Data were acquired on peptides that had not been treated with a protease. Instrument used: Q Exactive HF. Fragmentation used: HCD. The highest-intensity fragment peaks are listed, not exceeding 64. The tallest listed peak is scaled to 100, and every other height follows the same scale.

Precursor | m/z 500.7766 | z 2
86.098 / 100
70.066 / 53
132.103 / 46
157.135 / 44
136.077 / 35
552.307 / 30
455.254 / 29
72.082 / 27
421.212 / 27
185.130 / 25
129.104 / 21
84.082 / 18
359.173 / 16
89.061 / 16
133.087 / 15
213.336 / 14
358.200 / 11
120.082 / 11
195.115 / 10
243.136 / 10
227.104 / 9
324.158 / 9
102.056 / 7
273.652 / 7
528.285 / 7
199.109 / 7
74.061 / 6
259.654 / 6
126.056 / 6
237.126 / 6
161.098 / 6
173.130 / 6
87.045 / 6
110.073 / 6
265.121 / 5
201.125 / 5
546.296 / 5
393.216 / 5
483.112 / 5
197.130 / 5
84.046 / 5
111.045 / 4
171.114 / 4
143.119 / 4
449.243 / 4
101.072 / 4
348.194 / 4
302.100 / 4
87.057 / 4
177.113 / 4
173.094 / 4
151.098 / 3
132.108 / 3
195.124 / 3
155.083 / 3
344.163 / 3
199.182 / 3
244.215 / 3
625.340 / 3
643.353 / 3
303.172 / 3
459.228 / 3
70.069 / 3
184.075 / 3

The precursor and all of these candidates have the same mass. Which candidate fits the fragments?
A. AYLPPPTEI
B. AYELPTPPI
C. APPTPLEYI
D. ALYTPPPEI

D fits best. Matches among the b and y ions: 3 for A, 1 for B, 1 for C and 9 for D.

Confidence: secure
Peak labels: 132.103 y1, 358.200 y3, 455.254 y4, 552.307 y5, 185.130 b2, 348.194 b3, 449.243 b4, 546.296 b5, 643.353 b6, 243.136 y2-H2O, 528.285 b5-H2O, 625.340 b6-H2O, 157.135 a2, 171.114 int. TP-CO, 195.115 int. PP, 199.109 int. TP, 227.104 int. PE, 237.126 int. YT-CO, 265.121 int. YT, 324.158 int. PPE, 393.216 int. TPPP, 421.212 int. PPPE, 459.228 int. YTPP, 70.066 immonium P, 74.061 immonium T, 84.046 immonium E-H2O, 86.098 immonium L/I, 102.056 immonium E, 136.077 immonium Y